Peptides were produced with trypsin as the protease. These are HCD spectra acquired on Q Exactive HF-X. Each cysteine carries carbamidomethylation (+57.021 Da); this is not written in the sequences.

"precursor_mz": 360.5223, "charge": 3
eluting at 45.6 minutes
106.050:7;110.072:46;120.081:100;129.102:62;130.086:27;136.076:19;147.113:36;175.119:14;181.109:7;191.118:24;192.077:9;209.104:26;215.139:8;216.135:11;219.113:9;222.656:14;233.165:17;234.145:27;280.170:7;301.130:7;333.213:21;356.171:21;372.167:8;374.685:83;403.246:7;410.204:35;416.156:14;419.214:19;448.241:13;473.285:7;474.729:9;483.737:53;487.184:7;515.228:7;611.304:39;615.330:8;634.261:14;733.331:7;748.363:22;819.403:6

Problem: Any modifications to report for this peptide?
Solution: Nope.

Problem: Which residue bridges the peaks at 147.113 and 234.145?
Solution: Between the peaks lies a gap of 87.032, matching serine (S), for which the residue mass is 87.032.

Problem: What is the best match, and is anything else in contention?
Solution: {"IFAHYDVSK": "almost certain, 99%"}

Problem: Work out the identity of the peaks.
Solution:
immonium H	110.072
immonium F	120.081
y1-H2O	129.102
y1-NH3	130.086
immonium Y	136.076
y1	147.113
internal AH-CO	181.109
internal FA-CO	191.118
internal AH	209.104
y2-H2O	216.135
internal FA	219.113
a2	233.165
y2	234.145
internal HY	301.130
y3	333.213
internal FAH	356.171
internal AHY	372.167
y6(2+)	374.685
y7(2+)	410.204
internal HYD	416.156
y4	448.241
y8-H2O(2+)	474.729
y8(2+)	483.737
internal HYDV	515.228
y5	611.304
y6	748.363
y7	819.403

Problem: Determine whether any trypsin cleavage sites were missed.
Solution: No missed sites.

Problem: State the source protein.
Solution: Secretagogin (Scgn, Q91WD9), residues 205 to 213.